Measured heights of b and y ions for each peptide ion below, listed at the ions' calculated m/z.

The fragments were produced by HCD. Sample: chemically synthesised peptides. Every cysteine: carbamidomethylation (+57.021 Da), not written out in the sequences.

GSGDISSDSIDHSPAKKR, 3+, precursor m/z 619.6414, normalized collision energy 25
145.061 7 b2
317.109 14 b4
412.248 3 y7++
430.193 15 b5
517.225 2 b6
569.820 5 y10++
599.399 2 y5
627.333 4 y11++
670.849 22 y12++
714.365 100 y13++
770.908 32 y14++
823.490 2 y7
828.421 10 y15++
841.903 1 b17++
856.932 33 y16++

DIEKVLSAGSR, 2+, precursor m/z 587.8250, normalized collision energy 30
175.119 3 y1
229.118 28 b2
319.172 6 y3
358.161 13 b3
390.210 11 y4
409.248 28 y8++
473.769 27 y9++
477.242 42 y5
486.256 8 b4
530.311 13 y10++
585.324 32 b5
590.326 100 y6
689.394 91 y7
698.408 8 b6
785.440 1 b7
817.489 36 y8
946.532 30 y9

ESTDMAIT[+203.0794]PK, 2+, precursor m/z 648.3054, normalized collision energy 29
217.082 22 b2
244.166 100 y2
661.377 30 y4
732.414 22 y5

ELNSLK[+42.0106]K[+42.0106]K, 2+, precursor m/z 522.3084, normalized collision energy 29
147.113 13 y1
243.134 26 b2
300.708 4 y4++
317.218 70 y2
344.224 8 y5++
357.177 6 b3
401.245 20 y6++
444.209 3 b4
457.787 6 y7++
487.324 100 y3
557.293 1 b5
600.408 44 y4
687.440 63 y5
727.398 1 b6
801.483 84 y6
914.567 3 y7

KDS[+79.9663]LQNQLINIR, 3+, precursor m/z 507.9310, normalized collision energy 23
175.119 2 y1
244.129 5 b2
258.169 6 y4++
288.203 2 y2
314.711 4 y5++
326.639 4 b5++
378.740 2 y6++
383.660 13 b6++
402.246 36 y3
435.761 5 y7++
447.689 28 b7++
499.791 5 y8++
504.232 8 b8++
515.330 100 y4
524.212 1 b4
628.414 46 y5
652.270 17 b5
756.473 5 y6
766.313 9 b6
870.516 2 y7
894.372 27 b7
1007.456 7 b8

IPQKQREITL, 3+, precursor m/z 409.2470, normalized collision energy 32
132.102 79 y1
211.144 9 b2
233.150 45 y2
234.152 3 b4++
440.754 100 b7++
444.269 6 y7++
497.296 11 b8++
508.298 8 y8++
547.819 18 b9++
556.825 64 y9++
631.377 14 y5
759.436 31 y6
880.500 24 b7
887.531 91 y7
1015.589 29 y8

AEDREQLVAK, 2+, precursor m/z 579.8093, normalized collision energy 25
147.113 34 y1
201.087 4 b2
218.150 71 y2
317.218 17 y3
365.162 2 b6++
421.704 22 b7++
422.256 25 y7++
430.302 4 y4
471.238 15 b8++
472.215 3 b4
479.769 100 y8++
506.757 7 b9++
558.361 5 y5
601.258 9 b5
687.404 2 y6
729.316 12 b6
842.400 43 b7
941.469 95 b8
958.532 2 y8
1012.506 63 b9

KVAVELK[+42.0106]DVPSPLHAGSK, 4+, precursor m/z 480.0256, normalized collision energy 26
147.113 1 y1
291.166 1 y3
298.500 8 y9+++
299.208 2 b3
355.203 18 y7++
362.203 4 y4
398.276 9 b4
398.719 8 y8++
405.758 5 b7++
426.566 6 y12+++
447.246 100 y9++
463.271 5 b8++
464.261 5 y13+++
496.780 9 y10++
499.262 4 y5
527.319 12 b5
554.293 7 y11++
563.977 2 y16+++
612.346 2 y6
640.403 13 b6
709.399 33 y7
796.431 10 y8
810.508 5 b7
893.484 18 y9
925.535 21 b8
1024.604 1 b9

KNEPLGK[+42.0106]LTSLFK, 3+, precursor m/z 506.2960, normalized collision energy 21
147.113 8 y1
291.666 3 b5++
294.181 10 y2
298.176 7 y5++
320.177 2 b6++
354.718 15 y6++
372.188 13 b3
405.229 72 b7++
407.265 4 y3
439.771 18 y7++
461.771 26 b8++
468.282 35 y8++
469.241 22 b4
494.297 25 y4
512.295 15 b9++
524.824 1 y9++
555.811 2 b10++
573.350 20 y10++
582.325 24 b5
595.345 91 y5
612.353 3 b11++
637.871 1 y11++
639.346 11 b6
685.888 8 b12++
708.429 100 y6
809.452 41 b7
878.535 8 y7
922.536 6 b8
935.556 30 y8

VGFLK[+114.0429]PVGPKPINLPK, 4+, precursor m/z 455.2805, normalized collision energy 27
147.113 5 y1
157.097 6 b2
244.166 24 y2
304.166 15 b3
330.197 4 b5++
341.218 5 y6++
387.245 34 y11+++
417.250 8 b4
453.792 4 y8++
467.957 5 y12+++
482.303 33 y9++
505.652 9 y13+++
531.837 15 y10++
554.675 9 y14+++
573.682 5 y15+++
580.364 100 y11++
659.388 11 b5
681.429 15 y6
701.432 9 y12++
756.440 3 b6
757.974 6 y13++
963.599 4 y9

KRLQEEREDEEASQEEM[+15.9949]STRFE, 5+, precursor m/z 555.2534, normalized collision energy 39
148.060 31 y1
226.119 5 y3++
285.203 3 b2
295.129 10 y2
393.676 2 y6++
395.539 4 b9+++
438.553 10 b10+++
451.230 14 y3
470.770 5 b7++
481.567 12 b11+++
505.246 9 b12+++
534.257 5 b13+++
535.291 4 b8++
552.278 25 y4
592.805 52 b9++
639.310 74 y5
655.389 6 b5
657.326 45 b10++
721.847 100 b11++
757.366 53 b12++
786.345 16 y6
800.882 22 b13++
864.911 12 b14++
929.432 4 b15++

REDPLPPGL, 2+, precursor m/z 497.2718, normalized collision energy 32
132.102 4 y1
286.176 29 y3
383.229 81 y4
401.178 36 b3
498.231 14 b4
611.315 100 b5
708.367 4 b6
862.442 4 b8

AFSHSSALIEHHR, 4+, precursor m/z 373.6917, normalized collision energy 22
175.119 7 y1
219.113 5 b2
225.122 7 y3++
289.643 4 y4++
312.178 8 y2
346.185 8 y5++
396.207 30 y10+++
402.727 4 y6++
425.218 100 y11+++
438.246 5 y7++
449.237 13 y3
474.241 100 y12+++
481.762 6 y8++
525.278 32 y9++
578.279 15 y4
593.807 8 y10++
617.268 2 b6
637.323 2 y11++
691.363 5 y5